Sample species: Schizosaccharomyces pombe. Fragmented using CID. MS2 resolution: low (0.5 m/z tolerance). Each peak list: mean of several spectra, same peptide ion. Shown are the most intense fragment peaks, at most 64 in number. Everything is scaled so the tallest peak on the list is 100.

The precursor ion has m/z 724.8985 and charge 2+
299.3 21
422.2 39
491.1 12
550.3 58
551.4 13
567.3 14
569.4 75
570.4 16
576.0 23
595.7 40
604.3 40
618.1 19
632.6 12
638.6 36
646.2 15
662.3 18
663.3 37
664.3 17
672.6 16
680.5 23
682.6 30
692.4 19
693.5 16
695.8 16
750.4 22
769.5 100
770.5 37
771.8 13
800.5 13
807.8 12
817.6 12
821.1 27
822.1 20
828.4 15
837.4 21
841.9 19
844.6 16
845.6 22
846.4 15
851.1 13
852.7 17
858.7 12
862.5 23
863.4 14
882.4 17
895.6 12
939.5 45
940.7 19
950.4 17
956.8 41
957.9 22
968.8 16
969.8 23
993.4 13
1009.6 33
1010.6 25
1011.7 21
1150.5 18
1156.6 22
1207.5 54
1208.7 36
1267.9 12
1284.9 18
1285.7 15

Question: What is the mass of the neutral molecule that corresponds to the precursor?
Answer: Take the m/z, subtract 1.00728, multiply what remains by 2, and you get 1447.782 Da.

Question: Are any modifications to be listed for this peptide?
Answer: No, there is none to report.

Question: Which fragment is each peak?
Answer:
mz,ion
422.2,y3
569.4,y4
682.6,y5
769.5,y6
882.4,y7
939.5,y8
1150.5,y10
576.0,y10 2+
1207.5,y11
604.3,y11 2+
299.3,b3
567.3,b6
680.5,b7
550.3,b6-NH3
662.3,b7-H2O
750.4,b8-NH3
862.5,b9-H2O
1009.6,b10-H2O
1156.6,b11-H2O
570.4,y4 isotope
770.5,y6 isotope
863.4,b9-H2O isotope
1208.7,y11 isotope

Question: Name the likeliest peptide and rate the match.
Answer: QLGPNGLSIFFQK - very high, 99%